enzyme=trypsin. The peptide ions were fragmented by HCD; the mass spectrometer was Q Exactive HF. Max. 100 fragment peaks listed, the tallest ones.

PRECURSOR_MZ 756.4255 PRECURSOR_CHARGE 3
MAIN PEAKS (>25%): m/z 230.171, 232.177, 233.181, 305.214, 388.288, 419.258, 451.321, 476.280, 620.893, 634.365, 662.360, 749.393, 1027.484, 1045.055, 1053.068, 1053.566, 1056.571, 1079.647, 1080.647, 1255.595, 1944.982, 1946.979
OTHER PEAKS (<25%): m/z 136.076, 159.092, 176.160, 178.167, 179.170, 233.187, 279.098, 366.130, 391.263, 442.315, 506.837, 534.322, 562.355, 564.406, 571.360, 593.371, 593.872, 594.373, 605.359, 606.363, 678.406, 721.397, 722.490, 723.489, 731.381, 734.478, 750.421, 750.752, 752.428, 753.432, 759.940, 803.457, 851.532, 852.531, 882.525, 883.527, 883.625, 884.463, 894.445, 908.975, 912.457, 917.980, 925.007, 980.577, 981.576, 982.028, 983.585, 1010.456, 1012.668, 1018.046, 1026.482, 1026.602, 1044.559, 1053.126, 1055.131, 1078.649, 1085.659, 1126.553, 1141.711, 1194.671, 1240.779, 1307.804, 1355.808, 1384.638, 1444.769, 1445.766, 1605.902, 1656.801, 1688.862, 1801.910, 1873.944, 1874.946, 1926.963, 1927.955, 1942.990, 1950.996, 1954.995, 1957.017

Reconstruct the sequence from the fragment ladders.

For precursor m/z 756.4255 and charge 3+: neutral mass 2266.255 Da.

From a start of water plus a proton (19.018), the y ions read from the C-terminal end:
y1 451.321: +432.303 = K(+304.21)
y2 883.625: +432.304 = K(+304.21)
y3 1012.668: +129.043 = E
y4 1141.711: +129.043 = E
y5 1240.779: +99.068 = V
y6 1355.808: +115.029 = D
y8 1605.902: +250.094 = a gap that may be C + F, or S + Y (this step gives no order)
MH+ exceeds the last y ion by 661.36, corresponding to an unread stretch

b ladder from the N-terminus, baseline proton = 1.007:
b1 419.258: +418.251 = N with the terminal +304.21
b2 476.280: +57.022 = G
b3 662.360: +186.080 = W
b4 749.393: +87.033 = S
b5 912.457: +163.064 = Y
b6 1027.484: +115.027 = D
b7 1126.553: +99.069 = V
b8 1255.595: +129.042 = E
b9 1384.638: +129.043 = E
The last b ion falls 864.61 short of MH+ minus water, which corresponds to a mass that would fit K(+304.21) + K(+304.21)

The peptide [TMTpro]-NGWSYDVEEK[TMTpro]K[TMTpro] is the match, with a theoretical mass of 2266.242 Da.

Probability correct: 99%
Peak assignments: 136.08 (immonium Y); 159.09 (immonium W); 279.10 (internal-YD); 305.21 (cleaved tag); 366.13 (internal-SYD); 391.26 (a_1); 419.26 (b_1); 442.32 (y_2 2+); 451.32 (y_1); 476.28 (b_2); 506.84 (y_3 2+); 562.36 (y_4-H2O 2+); 571.36 (y_4 2+); 620.89 (y_5 2+); 634.37 (a_3); 662.36 (b_3); 678.41 (y_6 2+); 721.40 (a_4); 731.38 (b_4-H2O); 749.39 (b_4); 750.42 (precursor-H2O 3+); 750.75 (precursor-NH3 3+); 759.94 (y_7 2+); 803.46 (y_8 2+); 883.63 (y_2); 884.46 (a_5); 894.45 (b_5-H2O); 908.98 (b_10 2+); 912.46 (b_5); 925.01 (y_10 2+); 1010.46 (b_6-NH3); 1012.67 (y_3); 1027.48 (b_6); 1126.55 (b_7); 1141.71 (y_4); 1240.78 (y_5); 1255.60 (b_8); 1355.81 (y_6); 1384.64 (b_9); 1605.90 (y_8)